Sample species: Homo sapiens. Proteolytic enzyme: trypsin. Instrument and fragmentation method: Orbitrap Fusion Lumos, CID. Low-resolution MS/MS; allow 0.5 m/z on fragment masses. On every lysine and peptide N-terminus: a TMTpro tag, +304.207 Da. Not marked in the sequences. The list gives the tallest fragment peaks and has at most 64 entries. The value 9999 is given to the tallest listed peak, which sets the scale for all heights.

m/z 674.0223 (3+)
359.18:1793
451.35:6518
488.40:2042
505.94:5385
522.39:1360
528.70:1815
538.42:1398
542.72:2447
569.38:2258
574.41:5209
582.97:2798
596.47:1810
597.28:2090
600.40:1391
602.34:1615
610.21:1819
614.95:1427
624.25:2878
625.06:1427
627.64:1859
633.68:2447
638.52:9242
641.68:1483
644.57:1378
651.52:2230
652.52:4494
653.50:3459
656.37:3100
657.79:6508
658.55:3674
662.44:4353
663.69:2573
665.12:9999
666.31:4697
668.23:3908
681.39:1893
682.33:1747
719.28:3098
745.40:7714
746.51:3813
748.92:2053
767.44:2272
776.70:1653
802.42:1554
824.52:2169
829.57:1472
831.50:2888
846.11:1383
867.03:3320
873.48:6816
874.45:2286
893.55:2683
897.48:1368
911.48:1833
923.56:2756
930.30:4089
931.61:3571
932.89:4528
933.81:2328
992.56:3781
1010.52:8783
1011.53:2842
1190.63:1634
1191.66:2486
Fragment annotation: 359.18 -> y3+, 488.40 -> y4+, 505.94 -> y8++ or b7++, 569.38 -> a2+, 574.41 -> b8++, 597.28 -> b2+, 627.64 -> y11++, 638.52 -> b9++, 745.40 -> y6+, 746.51 -> y6+ isotope, 767.44 -> b4+, 824.52 -> b5+, 831.50 -> b12++, 867.03 -> b13++, 873.48 -> y7+, 874.45 -> y7+ isotope, 893.55 -> b6-H2O+, 911.48 -> b6+, 923.56 -> b14++, 1010.52 -> y8+ or b7+
Putative peptide: YEAVGSVHQAWEAIR
Estimated confidence: confident, 99%
Calculated mass: 2019.0499 Da | Error: -2.4 ppm | Matched intensity: 38% | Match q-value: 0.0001 | Protein match: Methylthioribose-1-phosphate isomerase (MRI1, Q9BV20) | Position in protein: 27-41 | Order taken from the database: Y1-E2, A3-V4, V7-H8, A10-W11